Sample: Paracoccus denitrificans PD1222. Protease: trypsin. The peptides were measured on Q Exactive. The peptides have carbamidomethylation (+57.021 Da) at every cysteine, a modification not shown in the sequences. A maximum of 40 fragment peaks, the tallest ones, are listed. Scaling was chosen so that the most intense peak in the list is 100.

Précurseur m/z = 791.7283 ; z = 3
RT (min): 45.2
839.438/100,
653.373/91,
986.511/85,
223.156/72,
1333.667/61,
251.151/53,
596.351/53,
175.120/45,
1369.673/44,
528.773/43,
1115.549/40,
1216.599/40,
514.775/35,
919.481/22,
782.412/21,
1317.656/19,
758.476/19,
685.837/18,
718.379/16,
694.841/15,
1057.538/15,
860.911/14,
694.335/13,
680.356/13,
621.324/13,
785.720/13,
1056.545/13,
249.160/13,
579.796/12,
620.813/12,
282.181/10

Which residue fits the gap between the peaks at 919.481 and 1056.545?
Subtraction gives 137.064, which matches the residue mass of histidine (H) (137.059).

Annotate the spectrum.
175.120 → y1
596.351 → y5
653.373 → y6
782.412 → y7
839.438 → y8
986.511 → y9
1115.549 → y10
1216.599 → y11
1317.656 → y12
919.481 → b8
1056.545 → b9
528.773 → b9 2+
694.335 → b12 2+
860.911 → b15 2+
620.813 → b11-H2O 2+
1369.673 → b12-H2O
685.837 → b12-NH3 2+
249.160 → a2
785.720 → precursor-H2O 3+
694.841 → b12 2+ iso1

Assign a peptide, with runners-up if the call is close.
IYQRPFGGHTTEFGEGPPVQR [0.99]

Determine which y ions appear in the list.
y1, y5, y6, y7, y8, y9, y10, y11 and y12.

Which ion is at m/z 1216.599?
m/z 1216.599 is due to y11, that is, the last 11 residues (TEFGEGPPVQR), charge 1+.

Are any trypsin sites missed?
None.

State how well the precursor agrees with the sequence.
The error is -1.3 ppm relative to the theoretical m/z of 791.7293.